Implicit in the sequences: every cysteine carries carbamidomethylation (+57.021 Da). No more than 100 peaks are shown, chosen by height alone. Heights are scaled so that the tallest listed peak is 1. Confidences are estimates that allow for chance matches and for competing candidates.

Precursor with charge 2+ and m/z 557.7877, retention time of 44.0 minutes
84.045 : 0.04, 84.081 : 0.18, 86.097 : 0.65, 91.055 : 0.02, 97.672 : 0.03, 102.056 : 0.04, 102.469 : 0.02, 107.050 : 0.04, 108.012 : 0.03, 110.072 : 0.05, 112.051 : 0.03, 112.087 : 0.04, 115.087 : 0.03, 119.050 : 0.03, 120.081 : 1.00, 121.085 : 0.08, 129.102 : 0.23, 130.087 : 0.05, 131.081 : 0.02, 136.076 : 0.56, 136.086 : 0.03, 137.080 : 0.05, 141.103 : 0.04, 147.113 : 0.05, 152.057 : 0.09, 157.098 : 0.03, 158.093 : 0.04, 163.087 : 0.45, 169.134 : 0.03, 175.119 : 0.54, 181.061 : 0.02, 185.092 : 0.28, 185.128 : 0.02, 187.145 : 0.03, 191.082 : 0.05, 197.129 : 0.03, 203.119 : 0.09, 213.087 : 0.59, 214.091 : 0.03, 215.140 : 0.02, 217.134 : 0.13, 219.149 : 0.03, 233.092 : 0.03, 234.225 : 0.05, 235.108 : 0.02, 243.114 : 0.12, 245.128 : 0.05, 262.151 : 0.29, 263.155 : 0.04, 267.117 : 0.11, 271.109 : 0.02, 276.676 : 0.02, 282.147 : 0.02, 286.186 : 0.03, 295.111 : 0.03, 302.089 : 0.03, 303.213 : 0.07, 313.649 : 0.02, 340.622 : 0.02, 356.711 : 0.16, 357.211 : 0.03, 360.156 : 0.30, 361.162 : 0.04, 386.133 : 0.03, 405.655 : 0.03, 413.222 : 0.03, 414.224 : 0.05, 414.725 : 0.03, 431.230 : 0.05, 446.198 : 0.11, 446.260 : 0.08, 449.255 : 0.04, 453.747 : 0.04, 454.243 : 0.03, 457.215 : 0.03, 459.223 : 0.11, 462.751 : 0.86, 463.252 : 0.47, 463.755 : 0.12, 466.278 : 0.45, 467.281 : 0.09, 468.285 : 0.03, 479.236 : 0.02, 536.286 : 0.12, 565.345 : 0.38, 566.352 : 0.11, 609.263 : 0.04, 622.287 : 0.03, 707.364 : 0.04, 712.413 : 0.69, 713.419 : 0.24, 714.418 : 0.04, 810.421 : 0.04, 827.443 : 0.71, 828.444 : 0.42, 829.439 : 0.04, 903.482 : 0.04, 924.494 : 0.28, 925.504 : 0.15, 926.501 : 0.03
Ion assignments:
| m/z | ion |
|---|---|
| 175.119 | y1 |
| 303.213 | y2 |
| 466.278 | y3 |
| 565.345 | y4 |
| 712.413 | y5 |
| 356.711 | y5^2 |
| 827.443 | y6 |
| 414.224 | y6^2 |
| 924.494 | y7 |
| 462.751 | y7^2 |
| 191.082 | b1 |
| 158.093 | y1-NH3 |
| 286.186 | y2-NH3 |
| 449.255 | y3-NH3 |
| 810.421 | y6-NH3 |
| 453.747 | y7-H2O^2 |
| 163.087 | a1 |
| 185.092 | int(PD-CO) |
| 213.087 | int(PD) |
| 360.156 | int(PDF) |
| 459.223 | int(PDFV) |
| 622.287 | int(PDFVY) |
| 84.081 | immonium K-NH3 |
| 112.087 | immonium R-NH3 |
| 120.081 | immonium F |
| 136.076 | immonium Y |
| 121.085 | immonium F 13C |
| 137.080 | immonium Y 13C |
| 214.091 | int(PD) 13C |
| 357.211 | y5^2 13C |
| 361.162 | int(PDF) 13C |
| 414.725 | y6^2 13C |
| 463.252 | y7^2 13C |
| 463.755 | y7^2 13C2 |
| 467.281 | y3 13C |
| 468.285 | y3 13C2 |
| 566.352 | y4 13C |
| 713.419 | y5 13C |
| 714.418 | y5 13C2 |
| 828.444 | y6 13C |
| 925.504 | y7 13C |
| 926.501 | y7 13C2 |
Assignment: [+43.0058]-FPDFVYKR (prob. 99%)
Modified residues: carbamylation on the N-terminus | Formula: C54H75N13O13 | Calculated monoisotopic mass: 1113.5607 Da | Error: +0.1 ppm | Share of listed intensity explained: 74% | Bond coverage: 7 of 7 | Precursor neutral mass: 1113.561 Da | Order not shown by the fragments: none

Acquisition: The sample is from Homo sapiens. Sample details: material: lung tissue; clinical group: lung squamous cell carcinoma tumor; method: label-free LC-MS/MS, Q Exactive, basic reversed-phase fractionation; fraction: bRPLC fraction 04. These are HCD spectra.